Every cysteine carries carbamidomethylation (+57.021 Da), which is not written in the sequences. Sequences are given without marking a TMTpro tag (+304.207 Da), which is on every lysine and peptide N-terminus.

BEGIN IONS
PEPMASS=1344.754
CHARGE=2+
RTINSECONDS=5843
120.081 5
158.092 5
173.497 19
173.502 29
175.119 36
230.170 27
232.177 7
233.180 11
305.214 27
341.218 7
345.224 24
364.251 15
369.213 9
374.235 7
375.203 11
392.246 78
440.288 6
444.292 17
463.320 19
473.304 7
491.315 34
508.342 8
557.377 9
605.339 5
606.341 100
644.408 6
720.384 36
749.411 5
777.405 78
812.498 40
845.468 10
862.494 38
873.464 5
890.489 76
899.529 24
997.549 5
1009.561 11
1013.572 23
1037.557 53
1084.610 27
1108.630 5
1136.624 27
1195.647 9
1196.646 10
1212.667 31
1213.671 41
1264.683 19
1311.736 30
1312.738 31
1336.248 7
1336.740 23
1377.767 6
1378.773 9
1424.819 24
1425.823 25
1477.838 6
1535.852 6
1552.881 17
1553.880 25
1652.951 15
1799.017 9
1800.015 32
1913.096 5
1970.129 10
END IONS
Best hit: SVDNGIFVQLVQANSPASLVGLR [0.99]
PTMs: only the fixed ones
Elemental formula: C113[13C]7H199N31[15N]2O36
Monoisotopic mass: 2687.4931 Da
Backbone bonds with an ion: 20 of 22
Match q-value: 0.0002
Residues whose order the peaks leave open: P16-A17, G21-L22
Ions assigned: imm. F 120.081; y1-17 158.092; y1 175.119; intact tag 305.214; VQL internal 341.218; y3 345.224; a1 364.251; PASL internal 369.213; FVQ internal 375.203; b1 392.246; VQLV internal 440.288; y4 444.292; a2 463.320; b2-18 473.304; b2 491.315; y5 557.377; b3 606.341; y6 644.408; b4 720.384; a5 749.411; b5 777.405; y8 812.498; a6 862.494; b6-17 873.464; b6 890.489; y9 899.529; a7 1009.561; y10 1013.572; b7 1037.557; y11 1084.610; a8 1108.630; b8 1136.624; y12-17 1195.647; y12-17+i 1196.646; y12 1212.667; y12+i 1213.671; b9 1264.683; y13 1311.736; y13+i 1312.738; precursor-17^2 1336.248; b10 1377.767; b10+i 1378.773; y14 1424.819; y14+i 1425.823; y15-17 1535.852; y15 1552.881; y15+i 1553.880; y17 1799.017

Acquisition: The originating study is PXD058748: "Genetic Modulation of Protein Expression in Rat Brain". The sample under study is from Rattus norvegicus. Recorded for this sample: material: whole brain. The proteins were cleaved with trypsin. The peptide ions were fragmented by HCD; the mass spectrometer was Orbitrap Fusion.